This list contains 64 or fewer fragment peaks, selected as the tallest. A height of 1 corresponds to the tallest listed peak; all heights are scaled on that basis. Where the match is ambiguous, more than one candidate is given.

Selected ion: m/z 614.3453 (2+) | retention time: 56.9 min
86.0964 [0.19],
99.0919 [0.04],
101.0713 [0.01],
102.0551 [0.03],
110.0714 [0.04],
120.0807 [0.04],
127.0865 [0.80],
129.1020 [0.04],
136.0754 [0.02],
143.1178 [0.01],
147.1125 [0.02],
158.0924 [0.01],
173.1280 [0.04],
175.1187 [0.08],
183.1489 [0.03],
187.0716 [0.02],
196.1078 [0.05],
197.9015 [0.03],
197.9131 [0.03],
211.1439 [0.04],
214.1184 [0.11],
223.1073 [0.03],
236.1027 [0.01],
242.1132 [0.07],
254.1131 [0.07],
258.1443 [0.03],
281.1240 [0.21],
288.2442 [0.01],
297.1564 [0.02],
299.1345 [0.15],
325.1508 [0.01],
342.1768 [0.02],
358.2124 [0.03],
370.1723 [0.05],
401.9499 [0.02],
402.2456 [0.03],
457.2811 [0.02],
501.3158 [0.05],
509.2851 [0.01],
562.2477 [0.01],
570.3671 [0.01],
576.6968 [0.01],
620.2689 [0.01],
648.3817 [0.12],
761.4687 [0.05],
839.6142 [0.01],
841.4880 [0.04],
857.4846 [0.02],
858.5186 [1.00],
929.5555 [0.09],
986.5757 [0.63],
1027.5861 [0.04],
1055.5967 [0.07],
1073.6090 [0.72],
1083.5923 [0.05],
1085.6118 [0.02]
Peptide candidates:
* [Carbamidomethyl]-PSGAPLFVLNR	70%
* anything else	30%
Precursor neutral mass: 1226.676 Da
Annotation:
86.0964 [0.19] Imm-L/I,
99.0919 [0.04] unassigned,
101.0713 [0.01] unassigned,
102.0551 [0.03] unassigned,
110.0714 [0.04] unassigned,
120.0807 [0.04] Imm-F,
127.0865 [0.80] a(1),
129.1020 [0.04] unassigned,
136.0754 [0.02] unassigned,
143.1178 [0.01] unassigned,
147.1125 [0.02] unassigned,
158.0924 [0.01] y(1)-NH3,
173.1280 [0.04] unassigned,
175.1187 [0.08] y(1),
183.1489 [0.03] int. PL-CO,
187.0716 [0.02] unassigned,
196.1078 [0.05] unassigned,
197.9015 [0.03] unassigned,
197.9131 [0.03] unassigned,
211.1439 [0.04] int. PL,
214.1184 [0.11] a(2),
223.1073 [0.03] unassigned,
236.1027 [0.01] unassigned,
242.1132 [0.07] b(2),
254.1131 [0.07] unassigned,
258.1443 [0.03] unassigned,
281.1240 [0.21] b(3)-H2O,
288.2442 [0.01] unassigned,
297.1564 [0.02] unassigned,
299.1345 [0.15] b(3),
325.1508 [0.01] unassigned,
342.1768 [0.02] a(4),
358.2124 [0.03] int. PLF,
370.1723 [0.05] b(4),
401.9499 [0.02] unassigned,
402.2456 [0.03] y(3),
457.2811 [0.02] int. PLFV,
501.3158 [0.05] y(4),
509.2851 [0.01] unassigned,
562.2477 [0.01] unassigned,
570.3671 [0.01] int. PLFVL,
576.6968 [0.01] unassigned,
620.2689 [0.01] unassigned,
648.3817 [0.12] y(5),
761.4687 [0.05] y(6),
839.6142 [0.01] unassigned,
841.4880 [0.04] y(7)-NH3,
857.4846 [0.02] unassigned,
858.5186 [1.00] y(7),
929.5555 [0.09] y(8),
986.5757 [0.63] y(9),
1027.5861 [0.04] unassigned,
1055.5967 [0.07] y(10)-H2O,
1073.6090 [0.72] y(10),
1083.5923 [0.05] unassigned,
1085.6118 [0.02] unassigned

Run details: Organism(s): Schistosoma mansoni. Recorded for this sample: material: esophageal fragment of adult worm; time: adult, 45 days after mouse infection. The peptides come from proteins digested with trypsin. Spectra were acquired on Q Exactive HF.